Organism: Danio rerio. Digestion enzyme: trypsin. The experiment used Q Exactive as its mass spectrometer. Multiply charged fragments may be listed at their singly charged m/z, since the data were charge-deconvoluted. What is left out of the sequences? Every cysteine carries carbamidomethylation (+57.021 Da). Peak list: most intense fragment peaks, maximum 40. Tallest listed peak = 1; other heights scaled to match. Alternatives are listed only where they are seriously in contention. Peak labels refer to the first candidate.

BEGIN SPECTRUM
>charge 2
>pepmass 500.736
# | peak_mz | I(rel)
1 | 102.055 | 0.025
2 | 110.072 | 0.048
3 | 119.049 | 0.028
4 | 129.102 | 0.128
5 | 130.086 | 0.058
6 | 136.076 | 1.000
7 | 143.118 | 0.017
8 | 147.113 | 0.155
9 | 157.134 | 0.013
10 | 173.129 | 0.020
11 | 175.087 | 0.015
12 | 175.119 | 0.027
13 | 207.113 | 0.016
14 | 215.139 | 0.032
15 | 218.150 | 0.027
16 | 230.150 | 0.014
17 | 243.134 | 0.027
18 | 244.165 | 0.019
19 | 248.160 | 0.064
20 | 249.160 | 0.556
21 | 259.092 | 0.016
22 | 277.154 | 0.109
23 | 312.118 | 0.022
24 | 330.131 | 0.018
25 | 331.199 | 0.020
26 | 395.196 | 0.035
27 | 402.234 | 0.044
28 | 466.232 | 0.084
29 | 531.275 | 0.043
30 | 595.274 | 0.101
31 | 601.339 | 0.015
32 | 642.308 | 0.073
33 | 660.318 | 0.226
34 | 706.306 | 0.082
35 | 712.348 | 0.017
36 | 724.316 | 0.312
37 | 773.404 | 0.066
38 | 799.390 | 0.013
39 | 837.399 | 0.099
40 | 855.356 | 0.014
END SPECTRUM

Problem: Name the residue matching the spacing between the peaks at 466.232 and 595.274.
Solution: Difference 129.042, in line with glutamate (E) (residue mass 129.043).

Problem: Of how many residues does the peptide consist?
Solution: Residues: 8.

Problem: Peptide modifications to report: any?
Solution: Yep: oxidation on M6.

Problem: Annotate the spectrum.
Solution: 147.113 (y1); 248.160 (y2); 395.196 (y3); 466.232 (y4); 595.274 (y5); 724.316 (y6); 837.399 (y7); 277.154 (b2); 129.102 (y1-H2O); 130.086 (y1-NH3); 230.150 (y2-H2O); 331.199 (y3-CH4SO); 402.234 (y4-CH4SO); 531.275 (y5-CH4SO); 660.318 (y6-CH4SO); 706.306 (y6-H2O); 773.404 (y7-CH4SO); 249.160 (a2); 215.139 (int. LE-CO); 243.134 (int. LE); 259.092 (int. EE); 312.118 (int. EEA-H2O); 330.131 (int. EEA); 102.055 (Imm-E); 136.076 (Imm-Y)

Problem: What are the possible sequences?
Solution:
- YLEEAM[+15.9949]TK, 99%

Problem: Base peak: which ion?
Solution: The peak at m/z 136.076 belongs to Imm-Y, i.e. the immonium ion of tyrosine.

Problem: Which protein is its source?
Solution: Inosine-5'-monophosphate dehydrogenase 1b (impdh1b, Q5RGV1), residues 174 to 181.

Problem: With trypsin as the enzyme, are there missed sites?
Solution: Count: 0.

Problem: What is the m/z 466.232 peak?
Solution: Ion y4 is the peak at m/z 466.232: the last 4 residues (AMTK), charge 1+.